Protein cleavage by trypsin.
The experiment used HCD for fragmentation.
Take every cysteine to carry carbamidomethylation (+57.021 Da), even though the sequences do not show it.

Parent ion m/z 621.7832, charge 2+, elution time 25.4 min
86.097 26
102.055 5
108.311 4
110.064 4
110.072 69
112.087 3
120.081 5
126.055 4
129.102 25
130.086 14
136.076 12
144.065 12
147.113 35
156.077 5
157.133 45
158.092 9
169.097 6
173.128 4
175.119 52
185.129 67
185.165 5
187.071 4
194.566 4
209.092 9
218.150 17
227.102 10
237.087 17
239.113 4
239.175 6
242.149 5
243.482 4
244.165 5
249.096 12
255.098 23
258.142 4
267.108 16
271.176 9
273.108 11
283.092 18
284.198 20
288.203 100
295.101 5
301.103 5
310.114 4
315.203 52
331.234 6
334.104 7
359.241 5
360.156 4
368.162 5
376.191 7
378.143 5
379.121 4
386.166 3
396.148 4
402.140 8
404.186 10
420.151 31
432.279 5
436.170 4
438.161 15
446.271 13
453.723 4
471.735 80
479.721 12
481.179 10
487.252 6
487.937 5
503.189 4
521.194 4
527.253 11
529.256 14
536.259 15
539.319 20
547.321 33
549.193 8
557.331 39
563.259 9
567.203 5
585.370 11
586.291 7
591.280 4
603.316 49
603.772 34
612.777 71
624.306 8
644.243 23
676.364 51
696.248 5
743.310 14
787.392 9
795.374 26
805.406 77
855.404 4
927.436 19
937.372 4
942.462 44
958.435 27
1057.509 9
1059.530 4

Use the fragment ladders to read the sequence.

Precursor neutral mass is 1241.552 Da (m/z 621.7832, charge state 2+).

y series | from C-terminus | start H2O + H+ (19.018):
y1 175.119: +156.101 = R
y2 288.203: +113.084 = L/I
y3 359.241: +71.038 = A
y4 446.271: +87.030 = S
y5 547.321: +101.050 = T
y6 676.364: +129.043 = E
y7 805.406: +129.042 = E
y8 942.462: +137.056 = H
From the final y ion to the whole peptide (MH+): 300.10 = a gap, not read here

We read the b series from the N-terminus, starting from a proton (1.007):
b? 301.103: +300.096 = a gap, not read here
b? 438.161: +137.058 = H
b? 567.203: +129.042 = E
b? 696.248: +129.045 = E

The steps fix [300.096 Da]HEETSALR, where a mass stands for residues that they leave open. Mass does not tell L from I, so L stands for either.

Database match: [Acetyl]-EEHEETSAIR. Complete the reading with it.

[Acetyl]-EE weighs 300.096, for the gap of 300.096.
Its calculated mass is 1241.552 Da, and the precursor gives 1241.552.

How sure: very likely
Explained peaks: 175.119: y(1), 288.203: y(2), 359.241: y(3), 446.271: y(4), 547.321: y(5), 676.364: y(6), 805.406: y(7), 942.462: y(8), 471.735: y(8) 2+, 536.259: y(9) 2+, 301.103: b(2), 438.161: b(3), 567.203: b(4), 696.248: b(5), 158.092: y(1)-NH3, 271.176: y(2)-NH3, 787.392: y(7)-H2O, 527.253: y(9)-H2O 2+, 283.092: b(2)-H2O, 420.151: b(3)-H2O, 549.193: b(4)-H2O, 144.065: a(1), 273.108: a(2), 612.777: p-H2O 2+, 157.133: internal AI-CO, 185.129: internal AI, 239.113: internal EH-CO, 249.096: internal EH-H2O, 267.108: internal EH, 86.097: immonium L/I, 102.055: immonium E, 110.072: immonium H, 112.087: immonium R-NH3